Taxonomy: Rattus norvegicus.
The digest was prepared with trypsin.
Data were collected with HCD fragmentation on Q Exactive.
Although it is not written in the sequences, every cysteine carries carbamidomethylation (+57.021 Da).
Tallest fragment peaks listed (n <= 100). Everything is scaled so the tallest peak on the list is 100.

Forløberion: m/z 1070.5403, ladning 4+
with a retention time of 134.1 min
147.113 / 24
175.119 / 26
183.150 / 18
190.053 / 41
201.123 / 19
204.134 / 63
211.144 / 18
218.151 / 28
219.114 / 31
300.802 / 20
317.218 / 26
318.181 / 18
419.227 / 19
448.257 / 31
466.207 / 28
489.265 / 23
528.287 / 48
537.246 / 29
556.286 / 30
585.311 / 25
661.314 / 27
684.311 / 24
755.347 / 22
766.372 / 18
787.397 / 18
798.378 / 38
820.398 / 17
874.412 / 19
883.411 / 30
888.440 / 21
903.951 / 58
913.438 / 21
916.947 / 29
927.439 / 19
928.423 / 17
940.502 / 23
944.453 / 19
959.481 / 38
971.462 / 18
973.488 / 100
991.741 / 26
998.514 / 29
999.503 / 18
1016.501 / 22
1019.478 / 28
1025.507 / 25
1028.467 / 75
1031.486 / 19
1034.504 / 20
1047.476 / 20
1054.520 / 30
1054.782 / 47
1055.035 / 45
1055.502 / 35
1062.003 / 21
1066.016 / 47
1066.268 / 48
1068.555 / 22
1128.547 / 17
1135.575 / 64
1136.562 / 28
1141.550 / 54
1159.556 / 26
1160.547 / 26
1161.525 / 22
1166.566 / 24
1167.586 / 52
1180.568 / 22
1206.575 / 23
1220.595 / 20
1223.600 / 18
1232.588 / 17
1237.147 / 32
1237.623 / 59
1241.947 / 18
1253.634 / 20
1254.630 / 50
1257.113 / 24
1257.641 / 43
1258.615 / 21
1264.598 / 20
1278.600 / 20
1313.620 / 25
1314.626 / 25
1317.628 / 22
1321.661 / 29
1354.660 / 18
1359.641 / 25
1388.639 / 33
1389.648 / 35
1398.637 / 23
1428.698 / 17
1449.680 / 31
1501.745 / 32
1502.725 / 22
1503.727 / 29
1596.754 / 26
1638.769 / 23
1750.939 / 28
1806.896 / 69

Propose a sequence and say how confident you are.
AFVTHGGANGIYEAIHHGIPM(+15.99)IGIPLFGEQHDNIAHMVAK, confident

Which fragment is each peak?
y1 147.11
y2-NH3 201.12
y2 218.15
b2 219.11
y3 317.22
b3 318.18
b4 419.23
y4 448.26
int. PM(+15.99)IGI 528.29
b5 556.29
y5 585.31
b23+++ 787.40
b17++ 888.44
y16++ 903.95
b18++ 916.95
b19++ 973.49
y9 998.51
b11 1025.51
precursor-H2O++++ 1066.02
precursor-NH3++++ 1066.27
y10 1135.58
y21++ 1167.59
b23++ 1180.57
b24++ 1237.15
y35+++ 1241.95
b13 1317.63
b37+++ 1321.66
b38+++ 1354.66
b14 1388.64
b14 13C 1389.65
y13 1449.68
b15 1501.75
y14 1596.75
y16 1806.90

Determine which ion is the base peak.
The signal at m/z 973.488 is annotated b19++: the first 19 residues (AFVTHGGANGIYEAIHHGI), charge 2+.